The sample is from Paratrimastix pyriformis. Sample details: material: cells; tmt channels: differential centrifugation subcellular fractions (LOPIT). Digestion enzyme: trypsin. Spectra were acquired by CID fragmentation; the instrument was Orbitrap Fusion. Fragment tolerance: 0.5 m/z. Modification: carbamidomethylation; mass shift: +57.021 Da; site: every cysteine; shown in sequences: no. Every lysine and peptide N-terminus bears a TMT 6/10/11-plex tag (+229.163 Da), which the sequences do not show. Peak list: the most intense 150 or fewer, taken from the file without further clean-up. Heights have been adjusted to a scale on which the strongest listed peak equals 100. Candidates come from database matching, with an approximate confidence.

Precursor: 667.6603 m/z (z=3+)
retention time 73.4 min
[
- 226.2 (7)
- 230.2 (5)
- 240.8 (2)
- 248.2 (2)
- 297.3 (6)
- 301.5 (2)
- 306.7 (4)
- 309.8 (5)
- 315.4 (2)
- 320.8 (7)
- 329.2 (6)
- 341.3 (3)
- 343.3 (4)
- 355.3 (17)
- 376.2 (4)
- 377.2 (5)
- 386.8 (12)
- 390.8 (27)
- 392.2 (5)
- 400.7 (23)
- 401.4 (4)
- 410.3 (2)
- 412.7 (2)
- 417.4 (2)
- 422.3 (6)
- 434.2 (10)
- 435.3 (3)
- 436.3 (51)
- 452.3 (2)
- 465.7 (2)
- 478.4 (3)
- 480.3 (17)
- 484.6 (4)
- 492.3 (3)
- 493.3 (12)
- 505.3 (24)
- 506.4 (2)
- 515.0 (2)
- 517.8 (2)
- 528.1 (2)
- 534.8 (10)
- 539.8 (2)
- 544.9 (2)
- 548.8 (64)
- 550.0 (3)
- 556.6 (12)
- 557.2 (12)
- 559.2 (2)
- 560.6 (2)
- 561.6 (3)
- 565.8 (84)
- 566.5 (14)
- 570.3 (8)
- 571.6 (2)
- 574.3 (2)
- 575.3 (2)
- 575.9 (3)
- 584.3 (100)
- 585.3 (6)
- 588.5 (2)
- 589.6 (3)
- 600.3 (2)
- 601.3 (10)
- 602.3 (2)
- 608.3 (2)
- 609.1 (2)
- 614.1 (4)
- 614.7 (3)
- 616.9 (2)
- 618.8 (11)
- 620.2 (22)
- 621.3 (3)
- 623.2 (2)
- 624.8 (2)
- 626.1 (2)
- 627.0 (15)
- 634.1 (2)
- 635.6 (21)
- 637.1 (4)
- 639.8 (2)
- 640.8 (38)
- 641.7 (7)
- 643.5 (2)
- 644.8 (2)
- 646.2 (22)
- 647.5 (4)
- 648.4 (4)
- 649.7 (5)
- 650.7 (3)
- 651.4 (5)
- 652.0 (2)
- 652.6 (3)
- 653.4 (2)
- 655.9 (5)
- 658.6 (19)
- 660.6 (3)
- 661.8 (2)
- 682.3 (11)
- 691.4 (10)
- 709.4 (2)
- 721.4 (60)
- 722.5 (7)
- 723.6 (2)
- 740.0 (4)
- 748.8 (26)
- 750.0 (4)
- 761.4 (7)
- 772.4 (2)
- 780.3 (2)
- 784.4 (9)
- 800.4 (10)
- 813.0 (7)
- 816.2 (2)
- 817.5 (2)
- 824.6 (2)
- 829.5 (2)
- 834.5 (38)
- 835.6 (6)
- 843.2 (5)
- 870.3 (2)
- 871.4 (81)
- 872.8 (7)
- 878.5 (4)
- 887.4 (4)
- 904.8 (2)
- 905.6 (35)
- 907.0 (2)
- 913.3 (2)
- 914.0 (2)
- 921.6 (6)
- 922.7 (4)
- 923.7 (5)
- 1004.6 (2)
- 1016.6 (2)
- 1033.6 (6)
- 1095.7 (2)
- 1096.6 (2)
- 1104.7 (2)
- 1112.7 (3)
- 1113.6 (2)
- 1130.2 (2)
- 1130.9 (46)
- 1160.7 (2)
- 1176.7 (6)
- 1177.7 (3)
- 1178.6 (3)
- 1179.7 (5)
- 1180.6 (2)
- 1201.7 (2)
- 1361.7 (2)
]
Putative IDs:
1) IHCCAPQALTDAGMAR | 99%
PTMs: only the fixed ones
Elemental formula: C79[13C]4H138N25[15N]O25S3
Precursor mass error: -0.1 ppm
Intensity explained: 58%
Protein match: Ubiquitin-like domain-containing protein (PAPYR_2218, A0ABQ8UPV4)
Position in protein: 258-273
Protein's organism: Paratrimastix pyriformis
Fragment ions:
584.3 b8++
565.8 y11++
871.4 b5
548.8 b7++
721.4 y7
436.3 b5++
640.8 b9++
834.5 y8
905.6 y9
748.8 b11++
505.3 y5
400.7 b4++
620.2 y6
480.3 b2
682.3 b10-H2O++
434.2 y4
691.4 b10++
800.4 b4
601.3 y12++
784.4 b12++
722.5 y7 iso1
761.4 y14++
813.0 b13++
1033.6 y10
835.6 y8 iso1
377.2 y3
343.3 b1
878.5 b14++
435.3 y4 iso1
621.3 y6 iso1
1201.7 y12
914.0 b15++
506.4 y5 iso1
1096.6 b7
1361.7 y13